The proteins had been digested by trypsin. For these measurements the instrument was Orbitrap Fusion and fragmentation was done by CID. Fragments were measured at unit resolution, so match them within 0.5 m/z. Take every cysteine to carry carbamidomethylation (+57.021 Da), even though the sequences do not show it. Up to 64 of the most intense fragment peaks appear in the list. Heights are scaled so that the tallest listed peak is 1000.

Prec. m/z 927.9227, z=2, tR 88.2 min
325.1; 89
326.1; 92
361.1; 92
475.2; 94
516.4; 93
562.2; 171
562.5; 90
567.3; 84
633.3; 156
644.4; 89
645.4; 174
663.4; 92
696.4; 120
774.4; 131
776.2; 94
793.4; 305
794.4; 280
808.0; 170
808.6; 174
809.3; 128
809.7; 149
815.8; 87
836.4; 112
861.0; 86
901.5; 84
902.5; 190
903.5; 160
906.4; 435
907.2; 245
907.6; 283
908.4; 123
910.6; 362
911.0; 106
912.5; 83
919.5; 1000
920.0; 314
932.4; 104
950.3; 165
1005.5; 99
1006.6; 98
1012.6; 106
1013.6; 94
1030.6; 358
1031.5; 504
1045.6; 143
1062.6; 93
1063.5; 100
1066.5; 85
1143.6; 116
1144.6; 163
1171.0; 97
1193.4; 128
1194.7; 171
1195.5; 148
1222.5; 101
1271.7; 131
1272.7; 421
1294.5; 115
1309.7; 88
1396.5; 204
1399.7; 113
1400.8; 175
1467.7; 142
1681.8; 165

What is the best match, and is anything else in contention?
LAGFASDGMVLCASNADR (confidence 0.99)

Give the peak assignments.
- 361.1: y3
- 475.2: y4
- 562.2: y5
- 633.3: y6
- 644.4: b7-H2O
- 793.4: y7
- 906.4: y8
- 907.2: y8 isotope
- 1005.5: y9
- 1062.6: b11
- 1193.4: y11
- 1222.5: b12